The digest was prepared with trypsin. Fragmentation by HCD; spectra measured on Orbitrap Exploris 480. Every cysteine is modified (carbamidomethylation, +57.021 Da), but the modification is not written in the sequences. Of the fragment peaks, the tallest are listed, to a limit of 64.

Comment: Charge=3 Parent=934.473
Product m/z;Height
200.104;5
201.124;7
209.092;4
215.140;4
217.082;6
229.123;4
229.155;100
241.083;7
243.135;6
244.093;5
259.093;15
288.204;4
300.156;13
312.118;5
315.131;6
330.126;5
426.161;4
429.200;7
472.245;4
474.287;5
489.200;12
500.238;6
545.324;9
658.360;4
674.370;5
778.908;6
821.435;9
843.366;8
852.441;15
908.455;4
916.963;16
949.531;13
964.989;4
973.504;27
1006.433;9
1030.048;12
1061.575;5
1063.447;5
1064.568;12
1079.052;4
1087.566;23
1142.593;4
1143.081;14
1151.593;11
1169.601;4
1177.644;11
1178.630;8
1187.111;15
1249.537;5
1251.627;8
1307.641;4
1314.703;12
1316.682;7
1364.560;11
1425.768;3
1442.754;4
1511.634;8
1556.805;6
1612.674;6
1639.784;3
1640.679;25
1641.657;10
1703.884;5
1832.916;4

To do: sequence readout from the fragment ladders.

A precursor at m/z 934.473 with charge 3+ means a neutral mass of 2800.397 Da.

y series, read from the C-terminus, starting from water plus a proton (19.018):
y2 288.204: +269.186 = possibly L/I + R (order not shown)
y3 474.287: +186.083 = W
y4 545.324: +71.037 = A
y5 674.370: +129.046 = E
y6 821.435: +147.065 = F
y7 949.531: +128.096 = K
y8 1064.568: +115.037 = D
y9 1177.644: +113.076 = L/I
y10 1314.703: +137.059 = H
y11 1442.754: +128.051 = Q
y12 1556.805: +114.051 = N
y13 1703.884: +147.079 = F
y14 1832.916: +129.032 = E
From the end of the y ladder to the whole peptide (MH+): 968.49 = residues left unassigned

b ions in order from the N-terminus, measured from a proton (1.007):
b? 300.156: +299.149 = possibly L/I + W (order not shown)
b? 429.200: +129.044 = E
b? 500.238: +71.038 = A

From b 500.238, y 1832.916 and the neutral mass: 469.26 = residues left unassigned

That gives <299.149>EA<469.26>EFNQHLDKFEAW<269.186>; these steps do not settle the rest. Mass does not tell L from I, so L stands for either.

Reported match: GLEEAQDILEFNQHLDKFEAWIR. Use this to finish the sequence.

GLE accounts for the 299.149 gap (calc. 299.148).
QDIL accounts for the 469.26 gap (calc. 469.254).
IR accounts for the 269.186 gap (calc. 269.185).
Whole peptide: calculated 2800.382 Da, measured 2800.397.

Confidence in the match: firm
Ions assigned:
m/z 200.104: int. AQ
m/z 215.140: int. LE-CO
m/z 241.083: int. EE-H2O
m/z 243.135: int. LE
m/z 244.093: int. QD
m/z 259.093: int. EE
m/z 288.204: y2
m/z 300.156: b3
m/z 315.131: int. AQD
m/z 429.200: b4
m/z 472.245: a5
m/z 474.287: y3
m/z 500.238: b5
m/z 545.324: y4
m/z 674.370: y5
m/z 778.908: y12++
m/z 821.435: y6
m/z 852.441: y13++
m/z 908.455: y14-NH3++
m/z 916.963: y14++
m/z 949.531: y7
m/z 964.989: y15-NH3++
m/z 973.504: y15++
m/z 1030.048: y16++
m/z 1064.568: y8
m/z 1079.052: y17-NH3++
m/z 1087.566: y17++
m/z 1142.593: y18-H2O++
m/z 1143.081: y18-NH3++
m/z 1151.593: y18++
m/z 1177.644: y9
m/z 1187.111: y19++
m/z 1251.627: y20++
m/z 1307.641: y21-NH3++
m/z 1314.703: y10
m/z 1442.754: y11
m/z 1556.805: y12
m/z 1703.884: y13
m/z 1832.916: y14